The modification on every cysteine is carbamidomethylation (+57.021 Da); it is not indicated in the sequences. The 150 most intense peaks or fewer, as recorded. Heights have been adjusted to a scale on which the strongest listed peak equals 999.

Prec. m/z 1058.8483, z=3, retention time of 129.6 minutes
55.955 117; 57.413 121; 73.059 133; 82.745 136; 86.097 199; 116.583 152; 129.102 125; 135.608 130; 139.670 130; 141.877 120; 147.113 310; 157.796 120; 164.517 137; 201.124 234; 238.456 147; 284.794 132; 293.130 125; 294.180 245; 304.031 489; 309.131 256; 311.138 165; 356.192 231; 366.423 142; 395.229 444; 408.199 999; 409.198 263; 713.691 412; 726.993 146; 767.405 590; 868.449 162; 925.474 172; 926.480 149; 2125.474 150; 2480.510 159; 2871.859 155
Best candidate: GGHGVPLSNFM(ox)NAQYFATVELGTPFQTFK 90%
Chemical formula: C146H212N36O42S | Calculated mass: 3173.5281 Da | Error: -1.6 ppm | Explained intensity: 55% | Backbone bonds with an ion: 8 of 28 | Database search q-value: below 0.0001 | Protein: Saccharopepsin (CNAG_00581, J9VH59) | Protein positions: 113-141 | Organism: Cryptococcus neoformans | Stretches of unproven order: G1-G4, P6-L21, P24-Q26
Peaks accounted for: 147.113 [y(1)]; 294.180 [y(2)]; 395.229 [y(3)]; 767.405 [y(6)]; 868.449 [y(7)]; 925.474 [y(8)]; 309.131 [b(4)]; 408.199 [b(5)]; 129.102 [y(1)-H2O]; 201.124 [int(LS)]; 311.138 [int(YF)]; 86.097 [immonium L/I]; 409.198 [b(5) 13C]; 926.480 [y(8) 13C]

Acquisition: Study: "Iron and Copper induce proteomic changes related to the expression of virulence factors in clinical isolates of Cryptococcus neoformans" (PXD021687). The sample was prepared from Cryptococcus neoformans VNI. Conditions of this sample: strain: clinical isolate 2807 (VNI); material: cytoplasmic protein extract of yeast cells; medium: minimal medium. The proteins were cleaved with trypsin. Instrument = Q Exactive HF.